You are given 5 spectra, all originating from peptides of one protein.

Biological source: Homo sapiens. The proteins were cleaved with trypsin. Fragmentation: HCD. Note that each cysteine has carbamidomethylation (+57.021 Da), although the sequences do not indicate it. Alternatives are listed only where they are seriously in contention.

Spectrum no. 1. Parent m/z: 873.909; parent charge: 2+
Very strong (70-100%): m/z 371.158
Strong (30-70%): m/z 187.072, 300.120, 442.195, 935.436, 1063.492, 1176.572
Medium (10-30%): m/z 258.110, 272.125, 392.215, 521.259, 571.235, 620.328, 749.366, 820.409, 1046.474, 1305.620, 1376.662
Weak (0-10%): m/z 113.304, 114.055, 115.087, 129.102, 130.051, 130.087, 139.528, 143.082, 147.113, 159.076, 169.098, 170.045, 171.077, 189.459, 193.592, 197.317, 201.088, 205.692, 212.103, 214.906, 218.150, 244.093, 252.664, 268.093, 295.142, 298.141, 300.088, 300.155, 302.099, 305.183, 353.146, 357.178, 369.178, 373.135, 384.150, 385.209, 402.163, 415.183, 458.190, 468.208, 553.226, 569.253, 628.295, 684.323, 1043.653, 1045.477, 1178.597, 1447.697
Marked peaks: 147.113 y1 +K, 218.150 y2 +A, 305.183 y3 +S, 392.215 y4 +S, 521.259 y5 +E, 620.328 y6 +V, 749.366 y7 +E, 820.409 y8 +A, 935.436 y9 +D, 1063.492 y10 +Q, 1176.572 y11 +L, 1305.620 y12 +E, 1376.662 y13 +A, 1447.697 y14 +A, 114.055 b1 +(+42.01)-A, 171.077 b2 +G, 300.120 b3 +E, 371.158 b4 +A, 442.195 b5 +A, 571.235 b6 +E, 684.323 b7 +L, 129.102 y1-H2O, 130.087 y1-NH3, 1045.477 y10-H2O, 1046.474 y10-NH3, 353.146 b4-H2O, 553.226 b6-H2O, 143.082 a2, 272.125 a3, 159.076 internal-SA, 187.072 internal-GE, 201.088 internal-EA, 244.093 internal-QD, 258.110 internal-GEA, 300.155 internal-AEV, 357.178 internal-LQD, 385.209 internal-AAEL, 415.183 internal-DAEV
Suggested sequence: (+42.01)-AGEAAELQDAEVESSAK
Probability: 99%

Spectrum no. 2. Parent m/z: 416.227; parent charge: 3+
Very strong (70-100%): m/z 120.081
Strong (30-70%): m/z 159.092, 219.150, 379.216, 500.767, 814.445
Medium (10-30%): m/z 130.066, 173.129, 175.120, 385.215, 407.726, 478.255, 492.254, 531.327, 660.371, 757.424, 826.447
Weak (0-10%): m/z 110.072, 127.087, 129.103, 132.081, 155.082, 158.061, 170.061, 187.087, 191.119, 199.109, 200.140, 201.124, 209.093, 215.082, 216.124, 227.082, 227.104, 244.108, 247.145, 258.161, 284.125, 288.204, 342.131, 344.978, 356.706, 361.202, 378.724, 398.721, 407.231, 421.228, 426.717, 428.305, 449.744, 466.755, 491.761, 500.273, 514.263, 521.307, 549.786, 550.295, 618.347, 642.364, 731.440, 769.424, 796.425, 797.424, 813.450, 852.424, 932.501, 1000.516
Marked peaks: 175.120 y1 +R, 288.204 y2 +L, 531.327 y4 +DK, 660.371 y5 +Q(+0.98), 757.424 y6 +P, 379.216 y6²⁺, 814.445 y7 +G, 407.726 y7²⁺, 500.767 y8²⁺ +W, 247.145 b2 +FV, 200.140 y3-NH3²⁺, 642.364 y5-H2O, 797.424 y7-NH3, 398.721 y7-H2O²⁺, 491.761 y8-H2O²⁺, 492.254 y8-NH3²⁺, 219.150 a2, 127.087 internal-GP-CO, 155.082 internal-GP, 199.109 internal-PQ(+0.98)-CO, 227.104 internal-PQ(+0.98), 244.108 internal-WG, 284.125 internal-GPQ(+0.98), 342.131 internal-PQ(+0.98)D, 120.081 immonium F, 159.092 immonium W
Suggested sequence: FVWGPQ(+0.98)DKLR
Probability: 99%

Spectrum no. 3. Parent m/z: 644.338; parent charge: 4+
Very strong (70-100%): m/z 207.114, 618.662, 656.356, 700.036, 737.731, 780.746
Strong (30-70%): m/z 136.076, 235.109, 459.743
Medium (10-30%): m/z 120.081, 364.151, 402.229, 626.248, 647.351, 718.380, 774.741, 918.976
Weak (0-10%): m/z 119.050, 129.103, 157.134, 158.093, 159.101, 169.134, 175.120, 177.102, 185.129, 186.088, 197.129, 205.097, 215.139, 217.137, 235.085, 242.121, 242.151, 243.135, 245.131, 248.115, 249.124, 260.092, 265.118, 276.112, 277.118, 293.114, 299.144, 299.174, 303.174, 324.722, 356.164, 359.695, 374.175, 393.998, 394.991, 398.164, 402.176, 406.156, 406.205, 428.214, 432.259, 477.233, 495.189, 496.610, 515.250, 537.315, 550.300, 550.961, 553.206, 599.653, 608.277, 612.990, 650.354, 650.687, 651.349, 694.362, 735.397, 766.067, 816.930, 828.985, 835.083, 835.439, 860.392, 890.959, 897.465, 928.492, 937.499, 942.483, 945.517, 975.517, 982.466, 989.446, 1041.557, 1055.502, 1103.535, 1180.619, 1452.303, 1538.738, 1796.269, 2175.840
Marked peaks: 175.120 y1 +R, 432.259 y4 +TVG, 647.351 y7 +GTG, 402.229 y8²⁺ +R, 459.743 y9²⁺ +D, 599.653 y16³⁺, 618.662 y17³⁺ +G, 656.356 y18³⁺ +L, 700.036 y19³⁺ +M, 737.731 y20³⁺ +L, 780.746 y21³⁺ +E, 235.109 b2 +AY, 364.151 b3 +E, 477.233 b4 +L, 608.277 b5 +M, 158.093 y1-NH3, 735.397 y14-NH3²⁺, 816.930 y15-NH3²⁺, 918.976 y17-NH3²⁺, 975.517 y18-NH3²⁺, 207.114 a2, 177.102 internal-GF-CO, 205.097 internal-GF, 215.139 internal-EL-CO, 217.137 internal-LM-CO, 243.135 internal-EL, 245.131 internal-LM, 265.118 internal-YE-CO, 293.114 internal-YE, 356.164 internal-ELM-H2O, 374.175 internal-ELM, 120.081 immonium F, 136.076 immonium Y
Suggested sequence: AYELMLGFYGIRLEDRGTGTVGR
Probability: 99%

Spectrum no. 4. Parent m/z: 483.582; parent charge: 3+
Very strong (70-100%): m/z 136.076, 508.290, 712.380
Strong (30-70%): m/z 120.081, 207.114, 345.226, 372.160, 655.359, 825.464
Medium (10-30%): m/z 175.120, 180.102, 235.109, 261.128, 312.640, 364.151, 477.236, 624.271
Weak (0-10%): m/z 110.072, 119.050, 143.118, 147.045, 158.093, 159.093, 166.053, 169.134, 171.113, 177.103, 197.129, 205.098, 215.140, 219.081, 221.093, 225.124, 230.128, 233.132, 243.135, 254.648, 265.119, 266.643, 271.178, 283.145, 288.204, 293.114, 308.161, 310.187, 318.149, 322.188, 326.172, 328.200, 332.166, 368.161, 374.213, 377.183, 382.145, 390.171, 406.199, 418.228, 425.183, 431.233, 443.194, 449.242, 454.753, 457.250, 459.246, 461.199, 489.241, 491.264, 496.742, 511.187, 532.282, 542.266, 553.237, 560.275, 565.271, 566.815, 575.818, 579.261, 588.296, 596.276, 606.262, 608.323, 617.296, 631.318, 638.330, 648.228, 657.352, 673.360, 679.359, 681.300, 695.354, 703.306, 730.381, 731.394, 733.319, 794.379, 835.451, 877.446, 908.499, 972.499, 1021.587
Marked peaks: 175.120 y1 +R, 288.204 y2 +I, 345.226 y3 +G, 508.290 y4 +Y, 254.648 y4²⁺, 655.359 y5 +F, 712.380 y6 +G, 825.464 y7 +L, 972.499 y8 +M(+15.99), 235.109 b2 +AY, 364.151 b3 +E, 477.236 b4 +L, 624.271 b5 +M(+15.99), 794.379 b7 +LG, 158.093 y1-NH3, 271.178 y2-NH3, 328.200 y3-NH3, 491.264 y4-NH3, 638.330 y5-NH3, 695.354 y6-NH3, 908.499 y8-CH4SO, 1021.587 y9-CH4SO, 560.275 b5-CH4SO, 606.262 b5-H2O, 673.360 b6-CH4SO, 730.381 b7-CH4SO, 877.446 b8-CH4SO, 207.114 a2, 449.242 a4, 596.276 a5, 143.118 internal-LG-CO, 171.113 internal-LG, 177.103 internal-GF-CO, 205.098 internal-GF, 215.140 internal-EL-CO, 221.093 internal-YG, 225.124 internal-EL-H2O, 233.132 internal-LM(+15.99)-CO, 243.135 internal-EL, 261.128 internal-LM(+15.99), 265.119 internal-YE-CO, 293.114 internal-YE, 318.149 internal-M(+15.99)LG, 368.161 internal-GFY, 372.160 internal-ELM(+15.99)-H2O, 374.213 internal-LM(+15.99)L, 390.171 internal-ELM(+15.99), 406.199 internal-YEL, 425.183 internal-GFYG, 431.233 internal-LM(+15.99)LG, 553.237 internal-YELM(+15.99), 120.081 immonium F, 136.076 immonium Y
Suggested sequence: AYELM(+15.99)LGFYGIR
Probability: 99%

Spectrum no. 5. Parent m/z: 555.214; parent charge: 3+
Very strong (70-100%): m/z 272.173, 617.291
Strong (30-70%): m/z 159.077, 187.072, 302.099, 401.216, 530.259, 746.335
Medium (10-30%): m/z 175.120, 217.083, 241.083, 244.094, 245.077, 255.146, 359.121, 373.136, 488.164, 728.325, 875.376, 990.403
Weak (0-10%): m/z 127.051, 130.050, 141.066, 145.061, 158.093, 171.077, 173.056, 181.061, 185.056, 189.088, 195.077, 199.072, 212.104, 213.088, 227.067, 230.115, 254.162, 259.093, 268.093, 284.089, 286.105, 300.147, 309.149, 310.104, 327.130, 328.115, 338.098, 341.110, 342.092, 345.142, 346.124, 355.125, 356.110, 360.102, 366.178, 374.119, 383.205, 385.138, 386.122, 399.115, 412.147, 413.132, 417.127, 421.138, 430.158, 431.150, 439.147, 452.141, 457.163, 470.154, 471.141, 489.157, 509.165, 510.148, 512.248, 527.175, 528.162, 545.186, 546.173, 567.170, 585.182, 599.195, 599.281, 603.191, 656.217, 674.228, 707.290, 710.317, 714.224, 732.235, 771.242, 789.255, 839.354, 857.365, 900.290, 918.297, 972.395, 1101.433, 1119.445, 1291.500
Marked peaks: 175.120 y1 +R, 272.173 y2 +P, 401.216 y3 +E, 530.259 y4 +E, 617.291 y5 +S, 309.149 y5²⁺, 746.335 y6 +E, 875.376 y7 +E, 990.403 y8 +D, 1119.445 y9 +E, 1291.500 y11 +GD, 187.072 b2 +DA, 302.099 b3 +D, 373.136 b4 +A, 430.158 b5 +G, 545.186 b6 +D, 674.228 b7 +E, 789.255 b8 +D, 918.297 b9 +E, 158.093 y1-NH3, 254.162 y2-H2O, 255.146 y2-NH3, 383.205 y3-H2O, 512.248 y4-H2O, 599.281 y5-H2O, 300.147 y5-H2O²⁺, 728.325 y6-H2O, 857.365 y7-H2O, 972.395 y8-H2O, 1101.433 y9-H2O, 284.089 b3-H2O, 355.125 b4-H2O, 412.147 b5-H2O, 527.175 b6-H2O, 656.217 b7-H2O, 771.242 b8-H2O, 900.290 b9-H2O, 159.077 a2, 345.142 a4, 145.061 internal-GD-CO, 173.056 internal-GD, 189.088 internal-ES-CO, 199.072 internal-ES-H2O, 217.083 internal-ES, 227.067 internal-DE-H2O, 241.083 internal-EE-H2O, 244.094 internal-DAG, 245.077 internal-DE, 259.093 internal-EE, 328.115 internal-EES-H2O, 342.092 internal-DED-H2O, 346.124 internal-EES, 356.110 internal-EDE-H2O, 359.121 internal-DAGD, 360.102 internal-DED, 374.119 internal-EDE, 417.127 internal-GDED
Suggested sequence: DADAGDEDEESEEPR
Probability: 99%

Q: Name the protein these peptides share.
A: Opioid growth factor receptor (OGFR, Q9NZT2).

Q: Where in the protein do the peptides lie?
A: DADAGDEDEESEEPR (35-49), AYELMLGFYGIR (170-181), AYELMLGFYGIRLEDRGTGTVGR (170-192), FVWGPQDKLR (284-293), AGEAAELQDAEVESSAK (657-673).

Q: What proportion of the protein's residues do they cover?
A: Of the 677 residues in the protein, the peptides cover 65, or 10%.